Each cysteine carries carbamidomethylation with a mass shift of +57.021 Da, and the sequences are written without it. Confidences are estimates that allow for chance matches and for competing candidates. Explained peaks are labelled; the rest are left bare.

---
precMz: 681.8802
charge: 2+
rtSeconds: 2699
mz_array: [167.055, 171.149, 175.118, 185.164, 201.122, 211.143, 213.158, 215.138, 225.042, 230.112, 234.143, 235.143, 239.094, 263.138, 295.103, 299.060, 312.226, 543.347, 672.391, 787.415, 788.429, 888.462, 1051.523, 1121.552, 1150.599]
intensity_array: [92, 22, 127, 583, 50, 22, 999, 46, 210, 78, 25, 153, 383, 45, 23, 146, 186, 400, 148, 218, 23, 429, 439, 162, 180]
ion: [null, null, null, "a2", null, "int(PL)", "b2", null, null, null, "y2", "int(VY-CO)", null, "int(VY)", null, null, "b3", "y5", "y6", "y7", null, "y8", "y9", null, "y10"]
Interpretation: VLVYTDEPLVSK (prob. 99%)
Modified residues: none | Elemental formula: C63H103N13O20 | Calculated monoisotopic mass: 1361.7442 Da | Precursor error: +1.2 ppm | Bond coverage: 7 of 11 | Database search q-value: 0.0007 | Order not shown by the fragments: V1-L2, P8-V10, S11-K12

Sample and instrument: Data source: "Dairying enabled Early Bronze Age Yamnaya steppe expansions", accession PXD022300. Sample details: organism: Homo sapiens; material: dental calculus (ancient). Peptides were generated by digestion with trypsin. Acquired on Q Exactive HF.